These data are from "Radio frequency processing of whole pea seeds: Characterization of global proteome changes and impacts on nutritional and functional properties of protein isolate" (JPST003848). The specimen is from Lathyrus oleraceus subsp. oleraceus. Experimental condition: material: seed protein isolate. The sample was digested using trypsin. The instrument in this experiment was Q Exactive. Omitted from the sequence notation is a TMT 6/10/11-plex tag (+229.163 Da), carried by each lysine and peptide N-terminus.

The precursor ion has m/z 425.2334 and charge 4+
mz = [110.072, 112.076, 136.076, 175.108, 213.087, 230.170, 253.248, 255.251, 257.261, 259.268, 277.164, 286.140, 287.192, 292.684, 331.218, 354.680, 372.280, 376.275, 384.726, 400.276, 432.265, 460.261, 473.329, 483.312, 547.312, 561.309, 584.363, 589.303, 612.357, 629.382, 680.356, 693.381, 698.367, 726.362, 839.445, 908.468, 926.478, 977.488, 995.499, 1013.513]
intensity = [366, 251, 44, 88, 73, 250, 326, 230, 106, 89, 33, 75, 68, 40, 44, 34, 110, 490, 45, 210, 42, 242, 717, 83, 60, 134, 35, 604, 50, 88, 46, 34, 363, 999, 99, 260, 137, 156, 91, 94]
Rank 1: TEEHLSSPDPK
Probability: 99%
Also possible: n/a
Modified residues: only the fixed ones | Chemical formula: C68[13C]8H122N16[15N]2O25 | Monoisotopic mass: 1696.9038 Da | Mass error: +0.4 ppm | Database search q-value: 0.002 | Protein: TMEM205-like domain-containing protein (KIW84_074683, A0A9D4ZYX6) | Neutral mass: 1696.904 Da | Stretches of unproven order: P8-D9
Peak assignments: 376.28 = y1+, 473.33 = y2+, 331.22 = b1+, 460.26 = b2+, 589.30 = b3+, 726.36 = b4+, 839.45 = b5+, 926.48 = b6+, 1013.51 = b7+, 354.68 = b4-H2O++, 908.47 = b6-H2O+, 995.50 = b7-H2O+, 432.27 = a2+, 561.31 = a3+, 698.37 = a4+, 213.09 = int(PD), 110.07 = imm. H, 230.17 = whole tag